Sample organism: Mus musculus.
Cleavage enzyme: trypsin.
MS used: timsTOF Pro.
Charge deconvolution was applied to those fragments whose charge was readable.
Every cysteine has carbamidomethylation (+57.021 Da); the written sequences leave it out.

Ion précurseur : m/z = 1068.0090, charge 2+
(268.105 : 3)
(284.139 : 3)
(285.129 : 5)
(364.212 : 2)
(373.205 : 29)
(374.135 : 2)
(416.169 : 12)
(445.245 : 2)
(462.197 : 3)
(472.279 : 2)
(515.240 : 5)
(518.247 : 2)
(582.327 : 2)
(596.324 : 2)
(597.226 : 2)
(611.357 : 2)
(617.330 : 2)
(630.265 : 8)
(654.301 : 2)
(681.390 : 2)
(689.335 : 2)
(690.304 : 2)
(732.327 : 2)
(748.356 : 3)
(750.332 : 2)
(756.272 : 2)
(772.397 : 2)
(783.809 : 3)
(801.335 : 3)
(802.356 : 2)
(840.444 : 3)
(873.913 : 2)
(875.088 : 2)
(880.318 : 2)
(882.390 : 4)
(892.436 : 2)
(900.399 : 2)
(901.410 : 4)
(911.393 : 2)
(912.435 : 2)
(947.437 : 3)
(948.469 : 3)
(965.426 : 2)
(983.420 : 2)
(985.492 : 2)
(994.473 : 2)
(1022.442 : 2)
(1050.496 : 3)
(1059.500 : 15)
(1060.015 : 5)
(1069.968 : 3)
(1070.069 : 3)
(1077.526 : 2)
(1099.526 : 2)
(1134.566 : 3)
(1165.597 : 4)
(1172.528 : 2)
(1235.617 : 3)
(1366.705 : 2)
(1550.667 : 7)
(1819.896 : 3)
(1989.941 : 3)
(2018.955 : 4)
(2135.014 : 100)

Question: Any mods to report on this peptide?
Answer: No reportable modification.

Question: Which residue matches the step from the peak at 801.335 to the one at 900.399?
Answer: The spacing of 99.064 matches valine (V), whose residue mass is 99.068.

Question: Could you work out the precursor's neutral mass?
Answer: 2134.003 Da, the result of (m/z minus 1.00728) times 2.

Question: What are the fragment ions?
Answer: 373.205 is y3 +PEK, 472.279 is y4 +V, 1077.526 is y9, 1134.566 is y10 +G, 1235.617 is y11 +T, 994.473 is y18^2, 285.129 is b2 +FH, 416.169 is b3 +M, 515.240 is b4 +V, 630.265 is b5 +D, 801.335 is b7 +GN, 900.399 is b8 +V, 1550.667 is b14, 882.390 is b8-H2O, 1059.500 is precursor-NH3^2, 2135.014 is precursor

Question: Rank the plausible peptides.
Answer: FHMVDGNVTGEFTDLVPEK
ID confidence: 99%

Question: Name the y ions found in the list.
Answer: y3, y4, y9, y10, y11 and y18.

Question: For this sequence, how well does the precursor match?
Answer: m/z (calc) = 1068.0093; error = -0.3 ppm.

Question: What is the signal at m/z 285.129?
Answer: The signal at m/z 285.129 corresponds to b2, namely the first 2 residues (FH), charge 1+.